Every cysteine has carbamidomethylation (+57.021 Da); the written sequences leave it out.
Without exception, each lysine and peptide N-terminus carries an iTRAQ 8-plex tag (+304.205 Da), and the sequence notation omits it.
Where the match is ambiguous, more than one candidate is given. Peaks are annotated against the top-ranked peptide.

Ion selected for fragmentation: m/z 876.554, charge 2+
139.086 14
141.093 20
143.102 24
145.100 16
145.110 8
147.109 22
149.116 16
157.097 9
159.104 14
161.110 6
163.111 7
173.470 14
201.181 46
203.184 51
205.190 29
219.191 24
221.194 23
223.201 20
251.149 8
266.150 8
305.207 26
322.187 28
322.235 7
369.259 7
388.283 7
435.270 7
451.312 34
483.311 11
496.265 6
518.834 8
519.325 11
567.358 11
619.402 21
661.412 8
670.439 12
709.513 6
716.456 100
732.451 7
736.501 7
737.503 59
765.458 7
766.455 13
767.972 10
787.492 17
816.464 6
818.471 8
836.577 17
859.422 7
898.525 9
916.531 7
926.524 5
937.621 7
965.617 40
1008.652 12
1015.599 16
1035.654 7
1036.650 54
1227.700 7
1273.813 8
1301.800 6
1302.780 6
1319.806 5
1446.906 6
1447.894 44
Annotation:
int APP: 266.150
y1: 451.312
b4 2+: 518.834
b5 2+: 567.358
y3: 619.402
a1: 709.513
y4: 716.456
b1: 737.503
y5: 787.492
b2: 836.577
y6-H2O: 898.525
y6: 916.531
a3: 937.621
b3: 965.617
a4: 1008.652
y7: 1015.599
b4: 1036.650
b7: 1301.800
Sequence: KVEAPPAK
Confidence in the match: high, 99%
Modifications: only the fixed ones; Chemical formula: C59[13C]21H138N19[15N]3O20; Theoretical neutral mass: 1751.1073 Da; Backbone bonds with an ion: 6 of 7; From protein: Titin (A0A480SN35); Protein's organism: Sus scrofa; Neutral mass: 1751.093 Da

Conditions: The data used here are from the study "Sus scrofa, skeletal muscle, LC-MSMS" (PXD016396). The sample originates from Sus scrofa domesticus. Muscle lysed in SDS/urea buffer with PMSF, reduced with TCEP, alkylated with iodoacetamide, trypsin digested, iTRAQ 8-plex labelled, pooled and fractionated; nano-LC-MS/MS on an Orbitrap instrument. Experimental condition: run type: fraction series; strain: Duroc x Landrace x Large White crossbred; material: longissimus dorsi skeletal muscle; multiplexed diets: control (1.31% lysine), lysine deficiency (0.83% lysine), lysine rescue, pooled reference; fraction: 12. Digested with trypsin. Spectra were recorded on Orbitrap Fusion using HCD fragmentation.